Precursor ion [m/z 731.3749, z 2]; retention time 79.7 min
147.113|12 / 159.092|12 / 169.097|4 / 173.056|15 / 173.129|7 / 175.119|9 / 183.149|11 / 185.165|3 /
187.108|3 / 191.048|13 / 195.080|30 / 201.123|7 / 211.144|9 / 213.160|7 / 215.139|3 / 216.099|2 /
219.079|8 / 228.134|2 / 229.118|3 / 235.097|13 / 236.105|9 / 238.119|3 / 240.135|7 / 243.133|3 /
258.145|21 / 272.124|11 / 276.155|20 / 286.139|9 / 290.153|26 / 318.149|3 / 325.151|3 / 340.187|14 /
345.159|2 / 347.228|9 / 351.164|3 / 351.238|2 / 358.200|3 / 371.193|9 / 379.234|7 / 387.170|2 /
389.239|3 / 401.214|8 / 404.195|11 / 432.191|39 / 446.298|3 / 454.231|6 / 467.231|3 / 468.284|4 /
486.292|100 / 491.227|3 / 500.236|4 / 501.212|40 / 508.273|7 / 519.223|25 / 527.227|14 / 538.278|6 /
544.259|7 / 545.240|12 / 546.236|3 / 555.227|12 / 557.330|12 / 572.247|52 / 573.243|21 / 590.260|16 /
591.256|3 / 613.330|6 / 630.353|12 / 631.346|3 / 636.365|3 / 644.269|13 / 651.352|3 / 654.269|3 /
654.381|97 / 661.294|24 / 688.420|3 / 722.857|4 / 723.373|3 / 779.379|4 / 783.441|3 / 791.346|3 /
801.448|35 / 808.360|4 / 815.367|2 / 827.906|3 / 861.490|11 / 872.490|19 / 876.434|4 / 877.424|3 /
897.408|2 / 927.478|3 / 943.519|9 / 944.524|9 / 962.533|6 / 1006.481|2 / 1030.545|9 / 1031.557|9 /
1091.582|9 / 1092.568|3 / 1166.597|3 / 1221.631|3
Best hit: CKVN(deam)SGAFPAPIEK
Confidence: 90%
Chemical formula: C65H104N16O20S
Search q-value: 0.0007
Precursor neutral mass: 1460.735 Da
Order not fixed by the main ion series: C1-G6
Assigned peaks:
y1: 147.113
internal PA: 169.097
internal PI-CO: 183.149
internal PI: 211.144
internal IE-CO: 215.139
internal SGA: 216.099
internal IE: 243.133
y2-H2O: 258.145
y2: 276.155
internal PIE: 340.187
internal PAPI: 379.234
y3: 389.239
y4-H2O: 468.284
y4: 486.292
internal PAPIE: 508.273
y5: 557.330
b6-H2O: 572.247
b6: 590.260
y6-H2O: 636.365
b7-NH3: 644.269
y6: 654.381
b7: 661.294
precursor-NH3 2+: 722.857
y7-H2O: 783.441
b8-NH3: 791.346
y7: 801.448
b8: 808.360
y8: 872.490

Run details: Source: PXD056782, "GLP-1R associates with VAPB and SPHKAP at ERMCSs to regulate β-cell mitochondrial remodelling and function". Sample: Rattus norvegicus. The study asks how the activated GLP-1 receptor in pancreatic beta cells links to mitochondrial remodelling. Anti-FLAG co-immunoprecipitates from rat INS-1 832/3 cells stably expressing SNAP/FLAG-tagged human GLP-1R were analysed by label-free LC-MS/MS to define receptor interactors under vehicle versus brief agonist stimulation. Recorded for this sample: material: beta cell line (insulinoma cells); extract: anti-FLAG co-immunoprecipitate, on-bead tryptic digest. The protease used was trypsin. Instrument = Q Exactive; fragmentation = HCD.